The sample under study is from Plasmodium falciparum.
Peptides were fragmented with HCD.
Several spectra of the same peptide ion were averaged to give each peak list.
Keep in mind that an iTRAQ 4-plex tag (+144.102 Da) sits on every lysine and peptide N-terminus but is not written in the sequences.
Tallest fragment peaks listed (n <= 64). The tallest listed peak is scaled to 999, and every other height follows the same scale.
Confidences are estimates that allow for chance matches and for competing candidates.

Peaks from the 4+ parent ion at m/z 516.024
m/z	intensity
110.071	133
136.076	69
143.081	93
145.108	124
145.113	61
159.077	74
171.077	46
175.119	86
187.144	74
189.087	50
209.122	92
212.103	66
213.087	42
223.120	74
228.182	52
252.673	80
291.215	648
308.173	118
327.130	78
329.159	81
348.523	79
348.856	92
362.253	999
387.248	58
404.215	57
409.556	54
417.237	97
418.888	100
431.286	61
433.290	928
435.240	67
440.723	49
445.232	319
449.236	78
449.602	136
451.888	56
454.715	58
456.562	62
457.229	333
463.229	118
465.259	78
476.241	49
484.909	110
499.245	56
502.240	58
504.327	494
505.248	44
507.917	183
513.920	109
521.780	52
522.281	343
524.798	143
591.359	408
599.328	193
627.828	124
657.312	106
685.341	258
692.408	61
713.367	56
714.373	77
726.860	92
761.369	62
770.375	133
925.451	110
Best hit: YHPDKNPNDTSAAAK
Confidence: firm
Formula: C81[13C]9H141N24[15N]3O28 | Bonds covered: 12 of 14 | Stretches of unproven order: P3-D4, P7-N8
Peak assignments: immonium H 110.071; immonium Y 136.076; internal-AA 143.081; whole tag 145.108; internal-SA 159.077; internal-TS-H2O 171.077; internal-TS 189.087; internal-NP 212.103; internal-PD 213.087; b2^2+ 223.120; y1 291.215; b1 308.173; internal-PND 327.130; b4^2+ 329.159; b6^3+ 348.523; b6^3+ isotope 348.856; y2 362.253; internal-KN 387.248; a2 417.237; b8^3+ 418.888; y3 433.290; b2 445.232; b9^3+ 457.229; b5^2+ 465.259; y4 504.327; b6^2+ 522.281; y5 591.359; internal-PDKN 599.328; b8^2+ 627.828; b4 657.312; b9^2+ 685.341; y6 692.408; b10-H2O^2+ 726.860; b11-H2O^2+ 770.375